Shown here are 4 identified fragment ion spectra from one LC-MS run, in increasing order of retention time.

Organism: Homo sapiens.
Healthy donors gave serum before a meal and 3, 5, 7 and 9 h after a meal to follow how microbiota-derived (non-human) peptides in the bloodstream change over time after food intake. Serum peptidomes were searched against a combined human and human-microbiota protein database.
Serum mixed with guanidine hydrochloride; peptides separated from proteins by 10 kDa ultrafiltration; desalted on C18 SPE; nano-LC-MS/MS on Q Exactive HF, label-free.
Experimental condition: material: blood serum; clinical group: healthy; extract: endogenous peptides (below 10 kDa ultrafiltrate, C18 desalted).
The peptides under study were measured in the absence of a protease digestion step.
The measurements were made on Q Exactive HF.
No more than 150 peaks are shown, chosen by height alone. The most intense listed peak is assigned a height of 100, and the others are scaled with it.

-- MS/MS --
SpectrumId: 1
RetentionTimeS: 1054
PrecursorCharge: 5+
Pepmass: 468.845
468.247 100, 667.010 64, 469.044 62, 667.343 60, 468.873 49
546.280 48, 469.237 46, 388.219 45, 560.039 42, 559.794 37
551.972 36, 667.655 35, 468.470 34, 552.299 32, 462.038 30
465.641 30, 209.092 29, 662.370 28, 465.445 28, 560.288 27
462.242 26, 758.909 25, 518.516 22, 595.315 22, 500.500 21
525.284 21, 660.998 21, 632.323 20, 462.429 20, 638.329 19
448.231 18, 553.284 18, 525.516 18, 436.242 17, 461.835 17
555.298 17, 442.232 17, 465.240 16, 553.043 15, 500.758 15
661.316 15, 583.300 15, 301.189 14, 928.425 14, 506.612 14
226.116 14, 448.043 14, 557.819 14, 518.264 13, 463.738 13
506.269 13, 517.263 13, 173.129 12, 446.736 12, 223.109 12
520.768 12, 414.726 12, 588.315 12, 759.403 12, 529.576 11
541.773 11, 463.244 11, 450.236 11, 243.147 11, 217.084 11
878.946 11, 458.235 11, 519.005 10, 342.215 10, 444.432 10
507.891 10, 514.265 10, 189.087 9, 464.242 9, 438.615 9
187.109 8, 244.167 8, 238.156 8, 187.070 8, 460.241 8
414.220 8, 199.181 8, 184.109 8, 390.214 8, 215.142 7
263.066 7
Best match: NKVSEEHDVLRKKEMESGPK (prob. 0.90)
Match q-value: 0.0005; Source protein: Hematopoietic lineage cell-specific protein (HCLS1, P14317)
Peak identities:
* 667.010 = y17+++
* 667.343 = y17+++ isotope
* 388.219 = y4
* 551.972 = y14+++
* 465.641 = precursor-NH3^5 isotope
* 465.445 = precursor-NH3^5
* 758.909 = y13++
* 595.315 = y10++
* 465.240 = precursor-H2O^5
* 301.189 = y3
* 226.116 = b2-NH3
* 506.269 = y13+++
* 517.263 = y5
* 243.147 = b2
* 342.215 = b3
* 244.167 = y2

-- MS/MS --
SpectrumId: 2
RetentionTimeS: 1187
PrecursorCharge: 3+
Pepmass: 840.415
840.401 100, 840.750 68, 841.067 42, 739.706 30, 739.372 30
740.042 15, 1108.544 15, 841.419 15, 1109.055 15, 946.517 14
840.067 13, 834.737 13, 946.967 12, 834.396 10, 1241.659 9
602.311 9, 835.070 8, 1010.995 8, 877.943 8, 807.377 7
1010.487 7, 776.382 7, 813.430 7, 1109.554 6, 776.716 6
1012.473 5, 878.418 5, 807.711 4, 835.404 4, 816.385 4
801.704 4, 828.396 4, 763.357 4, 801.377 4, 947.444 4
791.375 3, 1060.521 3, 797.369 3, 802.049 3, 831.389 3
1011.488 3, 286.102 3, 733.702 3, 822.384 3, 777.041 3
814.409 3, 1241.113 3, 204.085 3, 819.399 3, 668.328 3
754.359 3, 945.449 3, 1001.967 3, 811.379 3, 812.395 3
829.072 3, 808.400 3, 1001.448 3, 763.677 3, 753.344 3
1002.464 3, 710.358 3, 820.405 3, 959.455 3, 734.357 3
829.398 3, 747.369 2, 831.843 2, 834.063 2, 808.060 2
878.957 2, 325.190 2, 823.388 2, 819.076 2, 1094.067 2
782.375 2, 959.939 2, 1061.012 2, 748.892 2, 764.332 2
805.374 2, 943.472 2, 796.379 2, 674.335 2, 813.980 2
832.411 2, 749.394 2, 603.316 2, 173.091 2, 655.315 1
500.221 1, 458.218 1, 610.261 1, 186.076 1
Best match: SSEPVQHEESIRKPSPEPRAQM (prob. 0.90)
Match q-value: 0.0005; Source protein: Tight junction protein 2 (TJP2, Q9UDY2)
Peak identities:
* 840.401 = precursor+++
* 739.706 = y19+++ isotope
* 739.372 = y19+++
* 740.042 = y19+++ 2nd isotope
* 1108.544 = y19++
* 834.737 = precursor-H2O+++ isotope
* 834.396 = precursor-H2O+++
* 602.311 = y5
* 835.070 = precursor-H2O+++ 2nd isotope
* 1010.995 = y17++ isotope
* 877.943 = y15++
* 1010.487 = y17++
* 813.430 = y14++
* 1012.473 = y9
* 835.404 = precursor-H2O+++ 3rd isotope
* 828.396 = y7
* 1011.488 = y17++ 2nd isotope
* 286.102 = b3-H2O
* 754.359 = b13++
* 1001.967 = y17-NH3++
* 811.379 = y7-NH3
* 1002.464 = y17-NH3++ isotope
* 959.455 = b17++
* 829.398 = y7 isotope
* 748.892 = y13++
* 749.394 = y13++ isotope
* 603.316 = y5 isotope
* 500.221 = b5
* 458.218 = y8++

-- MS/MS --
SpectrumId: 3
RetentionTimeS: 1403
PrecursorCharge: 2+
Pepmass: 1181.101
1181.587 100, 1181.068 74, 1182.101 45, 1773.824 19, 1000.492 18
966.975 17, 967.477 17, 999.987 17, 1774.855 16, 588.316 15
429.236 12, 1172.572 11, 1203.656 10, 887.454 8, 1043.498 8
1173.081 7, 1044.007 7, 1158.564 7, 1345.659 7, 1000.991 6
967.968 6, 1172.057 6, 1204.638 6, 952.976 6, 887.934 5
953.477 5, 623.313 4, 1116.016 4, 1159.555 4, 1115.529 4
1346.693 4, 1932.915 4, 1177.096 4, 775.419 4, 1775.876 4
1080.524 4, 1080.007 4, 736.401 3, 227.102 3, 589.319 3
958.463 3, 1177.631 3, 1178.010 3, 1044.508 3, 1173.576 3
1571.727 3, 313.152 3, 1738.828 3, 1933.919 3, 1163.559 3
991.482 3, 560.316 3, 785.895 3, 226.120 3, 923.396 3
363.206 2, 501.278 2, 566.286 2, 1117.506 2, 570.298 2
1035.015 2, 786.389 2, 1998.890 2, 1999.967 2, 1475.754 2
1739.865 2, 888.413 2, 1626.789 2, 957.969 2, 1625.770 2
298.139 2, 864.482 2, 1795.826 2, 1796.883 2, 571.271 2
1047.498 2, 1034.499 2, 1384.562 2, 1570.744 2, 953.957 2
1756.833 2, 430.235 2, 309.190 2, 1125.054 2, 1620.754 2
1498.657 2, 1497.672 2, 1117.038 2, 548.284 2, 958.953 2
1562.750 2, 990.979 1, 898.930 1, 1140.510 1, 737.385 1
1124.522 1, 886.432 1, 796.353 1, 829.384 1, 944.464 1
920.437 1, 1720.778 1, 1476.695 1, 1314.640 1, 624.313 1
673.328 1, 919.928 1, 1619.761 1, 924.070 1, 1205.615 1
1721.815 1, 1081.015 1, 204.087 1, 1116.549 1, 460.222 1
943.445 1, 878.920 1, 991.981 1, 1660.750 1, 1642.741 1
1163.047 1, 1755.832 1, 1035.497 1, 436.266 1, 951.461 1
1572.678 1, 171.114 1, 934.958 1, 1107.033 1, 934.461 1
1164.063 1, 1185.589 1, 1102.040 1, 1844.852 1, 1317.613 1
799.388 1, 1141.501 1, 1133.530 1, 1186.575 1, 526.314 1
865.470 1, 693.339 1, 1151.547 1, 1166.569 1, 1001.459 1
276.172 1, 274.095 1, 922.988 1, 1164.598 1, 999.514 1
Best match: KFSPGAPGGSGSQPNQKLGHPEAL (prob. 0.90)
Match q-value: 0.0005; Source protein: Zyxin (ZYX, Q15942)
Peak identities:
* 1000.492 = y21++ isotope
* 966.975 = b20++
* 967.477 = b20++ isotope
* 999.987 = y21++
* 588.316 = b6
* 429.236 = y4
* 1172.572 = precursor-NH3++
* 1203.656 = y11
* 887.454 = y18++
* 1043.498 = y22++
* 1173.081 = precursor-NH3++ isotope
* 1044.007 = y22++ isotope
* 1158.564 = b13
* 1000.991 = y21++ 2nd isotope
* 623.313 = y6
* 1115.529 = b23++
* 736.401 = y7
* 227.102 = int(PE)
* 589.319 = b6 isotope
* 958.463 = b20-NH3++
* 1044.508 = y22++ 2nd isotope
* 1173.576 = precursor-NH3++ 2nd isotope
* 313.152 = int(SQP)
* 991.482 = y21-NH3++
* 560.316 = a6
* 226.120 = int(QP)
* 363.206 = b3
* 566.286 = y5
* 570.298 = b6-H2O
* 1035.015 = y22-NH3++
* 1475.754 = y14
* 957.969 = b20-H2O++
* 1625.770 = b17
* 298.139 = int(PEA)
* 864.482 = y8
* 571.271 = b13-NH3++
* 1034.499 = y22-H2O++
* 1756.833 = y18-NH3
* 430.235 = y4 isotope
* 548.284 = y5-H2O
* 990.979 = y21-H2O++
* 886.432 = b10
* 624.313 = y6 isotope
* 943.445 = b11
* 878.920 = y18-NH3++
* 991.981 = y21-NH3++ isotope
* 436.266 = int(KLGH)
* 951.461 = y20++
* 1107.033 = b23-NH3++
* 276.172 = b2

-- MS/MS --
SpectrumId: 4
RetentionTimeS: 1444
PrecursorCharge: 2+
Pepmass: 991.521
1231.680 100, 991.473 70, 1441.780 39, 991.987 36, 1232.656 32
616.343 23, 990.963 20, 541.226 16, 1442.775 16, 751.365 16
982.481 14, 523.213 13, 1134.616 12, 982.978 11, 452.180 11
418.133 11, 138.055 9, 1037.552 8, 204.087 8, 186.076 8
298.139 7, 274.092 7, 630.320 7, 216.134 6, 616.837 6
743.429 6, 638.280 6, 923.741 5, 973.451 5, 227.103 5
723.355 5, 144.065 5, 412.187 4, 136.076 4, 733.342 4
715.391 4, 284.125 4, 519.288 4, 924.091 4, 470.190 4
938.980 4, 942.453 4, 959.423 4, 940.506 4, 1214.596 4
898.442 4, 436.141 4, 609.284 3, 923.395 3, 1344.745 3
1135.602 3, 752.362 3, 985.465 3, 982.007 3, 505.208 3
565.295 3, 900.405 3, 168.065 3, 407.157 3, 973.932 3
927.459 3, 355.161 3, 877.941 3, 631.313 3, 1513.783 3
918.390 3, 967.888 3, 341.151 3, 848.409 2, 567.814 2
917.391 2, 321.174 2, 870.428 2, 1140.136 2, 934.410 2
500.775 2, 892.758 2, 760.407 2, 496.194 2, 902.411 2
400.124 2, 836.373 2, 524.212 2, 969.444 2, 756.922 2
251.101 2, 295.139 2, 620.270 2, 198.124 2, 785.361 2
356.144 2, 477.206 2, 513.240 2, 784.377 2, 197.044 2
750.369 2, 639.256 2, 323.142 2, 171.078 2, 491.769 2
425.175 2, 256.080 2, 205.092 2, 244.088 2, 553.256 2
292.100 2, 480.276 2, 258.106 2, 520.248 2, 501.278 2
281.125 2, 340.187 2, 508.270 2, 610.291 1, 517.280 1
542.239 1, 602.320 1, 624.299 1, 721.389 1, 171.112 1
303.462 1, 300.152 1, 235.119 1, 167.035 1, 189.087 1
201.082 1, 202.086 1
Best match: EGGPEAPIPPPPQPREKVS (prob. 0.99)
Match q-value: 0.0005; Source protein: Zyxin (ZYX, Q15942)
Peak identities:
* 1231.680 = y11
* 616.343 = y11++
* 541.226 = b6
* 751.365 = b8
* 523.213 = b6-H2O
* 1134.616 = y10
* 452.180 = b5-H2O
* 1037.552 = y9
* 298.139 = int(PEA)
* 638.280 = b7
* 733.342 = b8-H2O
* 519.288 = y9++
* 470.190 = b5
* 938.980 = b18++
* 940.506 = y8
* 1344.745 = y12
* 752.362 = b8 isotope
* 927.459 = b10-H2O
* 355.161 = int(GPEA)
* 341.151 = b4
* 848.409 = b9
* 567.814 = y10++
* 524.212 = b6-H2O isotope
* 756.922 = y14++
* 620.270 = b7-H2O
* 244.088 = b3